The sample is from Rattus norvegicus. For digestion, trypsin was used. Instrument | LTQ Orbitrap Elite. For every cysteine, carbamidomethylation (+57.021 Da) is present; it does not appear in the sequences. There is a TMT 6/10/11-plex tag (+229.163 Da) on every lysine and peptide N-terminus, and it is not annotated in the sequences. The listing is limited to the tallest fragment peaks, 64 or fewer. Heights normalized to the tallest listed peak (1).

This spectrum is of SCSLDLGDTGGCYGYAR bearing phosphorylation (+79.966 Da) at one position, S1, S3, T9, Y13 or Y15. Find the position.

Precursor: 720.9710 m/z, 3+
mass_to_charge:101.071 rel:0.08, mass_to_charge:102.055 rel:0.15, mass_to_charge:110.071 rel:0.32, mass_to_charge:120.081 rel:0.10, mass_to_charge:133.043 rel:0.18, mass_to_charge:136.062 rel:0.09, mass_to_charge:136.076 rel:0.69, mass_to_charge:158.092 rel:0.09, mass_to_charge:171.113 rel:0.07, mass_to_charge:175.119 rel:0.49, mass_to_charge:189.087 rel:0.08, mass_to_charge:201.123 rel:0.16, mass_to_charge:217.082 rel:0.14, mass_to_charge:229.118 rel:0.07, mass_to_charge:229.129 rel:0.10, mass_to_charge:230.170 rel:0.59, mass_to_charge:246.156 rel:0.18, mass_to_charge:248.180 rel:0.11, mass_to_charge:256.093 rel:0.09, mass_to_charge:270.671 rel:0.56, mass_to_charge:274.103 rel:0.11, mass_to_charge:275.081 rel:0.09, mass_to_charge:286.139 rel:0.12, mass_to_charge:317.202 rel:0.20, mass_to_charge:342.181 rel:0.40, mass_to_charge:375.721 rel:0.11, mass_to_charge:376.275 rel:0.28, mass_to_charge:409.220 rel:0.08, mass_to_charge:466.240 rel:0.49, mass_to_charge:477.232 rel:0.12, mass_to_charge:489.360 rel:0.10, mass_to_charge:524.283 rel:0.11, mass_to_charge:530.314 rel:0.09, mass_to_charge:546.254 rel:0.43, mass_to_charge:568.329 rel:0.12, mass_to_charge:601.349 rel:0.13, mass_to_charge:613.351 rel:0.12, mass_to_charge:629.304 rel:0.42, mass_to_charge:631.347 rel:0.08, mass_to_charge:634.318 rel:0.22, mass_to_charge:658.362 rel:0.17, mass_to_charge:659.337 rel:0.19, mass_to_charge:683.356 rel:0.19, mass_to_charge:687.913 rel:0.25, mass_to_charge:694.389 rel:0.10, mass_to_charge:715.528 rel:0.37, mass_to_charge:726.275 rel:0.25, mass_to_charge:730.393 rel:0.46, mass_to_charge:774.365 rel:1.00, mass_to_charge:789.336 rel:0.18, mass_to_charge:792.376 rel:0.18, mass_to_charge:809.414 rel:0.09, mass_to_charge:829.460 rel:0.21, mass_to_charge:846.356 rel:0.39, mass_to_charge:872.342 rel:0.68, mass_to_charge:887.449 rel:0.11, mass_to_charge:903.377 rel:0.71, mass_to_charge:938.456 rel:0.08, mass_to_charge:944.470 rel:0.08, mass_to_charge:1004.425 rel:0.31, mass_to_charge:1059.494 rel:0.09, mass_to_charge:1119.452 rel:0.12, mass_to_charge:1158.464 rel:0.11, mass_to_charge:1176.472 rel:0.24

Compatible with b1 at 317.202 and b2 at 477.232: S3. Not compatible: S1. Compatible with b5 at 872.342, y9 at 1004.425 and y11 at 1176.472: S3. Not compatible: T9. Agreement with y5 at 629.304, b5 at 872.342 and y8 at 903.377 is found for S3 but not for Y13. With the modification at S3, the peptide reads SCS[Phospho]LDLGDTGGCYGYAR.

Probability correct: 99%
Peaks accounted for:
ion	m/z
imm C(cam)	133.043
imm Y	136.076
y1-NH3	158.092
internal LG	171.113
y1	175.119
internal DT-CO	189.087
internal LD-CO	201.123
internal DT	217.082
internal LD	229.118
y2-NH3	229.129
tag ion	230.170
y2	246.156
internal GDT-H2O	256.093
internal GDT	274.103
internal GGC	275.081
internal DLG	286.139
b1	317.202
y3	409.220
y4	466.240
b2	477.232
b3-H3PO4	546.254
y5	629.304
b4-H3PO4	659.337
b5-H3PO4	774.365
y6	789.336
y7	846.356
b5	872.342
b6-H3PO4	887.449
y8	903.377
b7-H3PO4	944.470
y9	1004.425
b8-H3PO4	1059.494
y10	1119.452
y11-H2O	1158.464
y11	1176.472